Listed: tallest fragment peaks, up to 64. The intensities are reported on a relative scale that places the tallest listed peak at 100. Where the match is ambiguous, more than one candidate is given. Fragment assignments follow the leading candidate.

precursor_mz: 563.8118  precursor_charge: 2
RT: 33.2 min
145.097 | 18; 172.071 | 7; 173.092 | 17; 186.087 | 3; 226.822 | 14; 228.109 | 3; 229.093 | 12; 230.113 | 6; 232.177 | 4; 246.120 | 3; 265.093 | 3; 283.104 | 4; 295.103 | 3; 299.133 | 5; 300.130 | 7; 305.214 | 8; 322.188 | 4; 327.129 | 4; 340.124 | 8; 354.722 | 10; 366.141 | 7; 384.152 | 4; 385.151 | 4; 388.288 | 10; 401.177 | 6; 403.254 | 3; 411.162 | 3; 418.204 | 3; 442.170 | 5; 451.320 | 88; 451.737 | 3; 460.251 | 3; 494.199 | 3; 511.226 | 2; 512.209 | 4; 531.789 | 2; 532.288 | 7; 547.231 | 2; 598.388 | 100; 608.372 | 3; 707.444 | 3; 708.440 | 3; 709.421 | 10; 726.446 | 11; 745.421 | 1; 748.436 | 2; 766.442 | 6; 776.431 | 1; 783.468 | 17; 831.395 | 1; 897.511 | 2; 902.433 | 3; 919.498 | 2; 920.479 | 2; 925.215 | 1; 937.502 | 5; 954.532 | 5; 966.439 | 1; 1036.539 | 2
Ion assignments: y1 at 451.32 | y2 at 598.39 | y3 at 726.45 | y4 at 783.47 | y5 at 897.51 | y6 at 954.53 | b2 at 173.09 | b3 at 230.11 | b5 at 401.18 | y3-H2O at 708.44 | y3-NH3 at 709.42 | y4-NH3 at 766.44 | y6-NH3 at 937.50 | b4-NH3 at 327.13 | b5-NH3 at 384.15 | b6-H2O at 511.23 | b6-NH3 at 512.21 | a2 at 145.10 | int(GN) at 172.07 | int(GQ) at 186.09 | int(GNG) at 229.09 | int(NGQ) at 300.13 | tag ion at 305.21
Top candidate: TAGNGQFK(+304.21)
Confidence in the match: very high, 99%
Modifications: a TMTpro tag on K8
Chemical formula: C43[13C]7H80N12[15N]2O15
Explained intensity: 71%
Bonds covered: 6 of 7
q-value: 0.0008
Measured neutral mass: 1125.609 Da

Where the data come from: Digestion of the proteins employed trypsin. Instrument | Orbitrap Fusion Lumos.